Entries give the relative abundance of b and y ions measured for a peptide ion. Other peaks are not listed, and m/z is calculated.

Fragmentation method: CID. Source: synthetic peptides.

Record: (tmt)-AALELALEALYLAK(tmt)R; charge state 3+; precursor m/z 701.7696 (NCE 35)
[301.207,19] b1
[302.211,2] y3++
[358.753,7] y4++
[372.244,19] b2
[440.284,7] y5++
[485.328,19] b3
[496.826,9] y6++
[532.377,56] y2
[596.866,23] y8++
[603.414,30] y3
[614.371,65] b4
[653.408,12] y9++
[688.927,14] y10++
[716.498,28] y4
[727.455,44] b5
[745.469,53] y11++
[798.492,100] b6
[809.990,40] y12++
[866.532,51] y13++
[879.561,42] y5
[902.051,60] y14++
[911.576,26] b7
[965.095,77] b14++
[992.645,16] y6
[1040.619,30] b8
[1063.682,23] y7
[1111.656,21] b9
[1192.725,14] y8
[1224.740,14] b10
[1305.809,7] y9
[1376.846,5] y10
[1571.925,2] b13

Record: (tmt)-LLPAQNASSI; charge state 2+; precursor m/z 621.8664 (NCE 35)
[219.134,11] y2
[306.166,11] y3
[343.254,11] b1
[377.203,5] y4
[456.338,100] b2
[491.246,21] y5
[553.391,3] b3
[624.428,8] b4
[690.342,16] y7
[752.487,37] b5
[787.394,74] y8
[866.530,16] b6
[900.479,11] y9
[937.567,53] b7
[1024.599,34] b8

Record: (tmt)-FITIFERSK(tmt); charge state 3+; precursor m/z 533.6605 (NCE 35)
[188.642,4] y1++
[232.158,1] y2++
[310.208,81] y3++
[374.729,5] y4++
[376.276,41] y1
[377.239,31] b1
[448.264,13] y5++
[463.308,100] y2
[490.323,24] b2
[504.806,28] y6++
[555.329,25] y7++
[568.837,26] b7++
[591.370,54] b3
[612.353,72] b8++
[619.409,9] y3
[704.454,69] b4
[748.451,2] y4
[851.523,26] b5
[895.520,5] y5
[980.565,25] b6
[1008.604,2] y6
[1109.652,3] y7

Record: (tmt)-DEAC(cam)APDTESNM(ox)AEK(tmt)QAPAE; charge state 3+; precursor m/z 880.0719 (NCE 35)
[316.150,8] y3
[387.187,3] y4
[705.307,2] b4
[710.851,1] y11++
[775.372,26] y12++
[776.345,4] b5
[825.896,3] y13++
[872.504,2] y6
[931.936,2] y15++
[1062.485,8] b15++
[1072.584,1] y8
[1126.514,26] b16++
[1162.033,100] b17++

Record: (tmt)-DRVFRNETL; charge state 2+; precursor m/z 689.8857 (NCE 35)
[316.672,1] y5++
[345.197,20] b1
[374.221,1] b4++
[452.272,13] b5++
[476.235,2] y4
[501.298,9] b2
[509.293,20] b6++
[517.791,100] y8++
[573.815,52] b7++
[600.367,2] b3
[624.338,82] b8++
[747.435,3] b4
[779.405,4] y6
[878.473,10] y7
[903.536,2] b5
[1017.579,5] b6
[1034.574,17] y8